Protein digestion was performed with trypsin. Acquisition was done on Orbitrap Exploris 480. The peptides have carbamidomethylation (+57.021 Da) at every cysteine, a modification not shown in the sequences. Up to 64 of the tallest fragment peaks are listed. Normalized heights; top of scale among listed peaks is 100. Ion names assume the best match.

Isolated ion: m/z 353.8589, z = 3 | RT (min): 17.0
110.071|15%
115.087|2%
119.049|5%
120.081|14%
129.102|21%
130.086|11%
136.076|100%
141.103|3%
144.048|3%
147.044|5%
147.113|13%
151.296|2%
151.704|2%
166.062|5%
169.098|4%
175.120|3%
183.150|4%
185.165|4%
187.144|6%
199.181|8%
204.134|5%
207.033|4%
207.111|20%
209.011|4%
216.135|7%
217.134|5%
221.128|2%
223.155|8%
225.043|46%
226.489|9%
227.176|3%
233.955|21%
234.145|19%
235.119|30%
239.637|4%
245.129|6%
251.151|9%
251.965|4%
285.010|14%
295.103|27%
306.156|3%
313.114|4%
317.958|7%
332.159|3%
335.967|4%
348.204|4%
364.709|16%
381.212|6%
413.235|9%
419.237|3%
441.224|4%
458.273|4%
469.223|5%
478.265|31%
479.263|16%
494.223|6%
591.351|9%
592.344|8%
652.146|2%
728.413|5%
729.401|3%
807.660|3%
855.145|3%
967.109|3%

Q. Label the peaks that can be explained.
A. 110.07 (imm H); 120.08 (imm F); 129.10 (y1-H2O); 130.09 (y1-NH3); 136.08 (imm Y); 141.10 (AP-CO internal); 147.11 (y1); 169.10 (AP internal); 207.11 (a2); 216.14 (y2-H2O); 217.13 (PF-CO internal); 223.16 (HL-CO internal); 234.15 (y2); 235.12 (PH internal); 239.64 (y4++); 245.13 (PF internal); 251.15 (HL internal); 306.16 (APH internal); 332.16 (b3); 348.20 (PHL internal); 364.71 (y6++); 381.21 (y3); 413.24 (y7++); 419.24 (APHL internal); 441.22 (a4); 469.22 (b4); 478.27 (y4); 591.35 (y5); 728.41 (y6)

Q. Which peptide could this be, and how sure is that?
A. YAPHLPFSK
Reliability: 0.99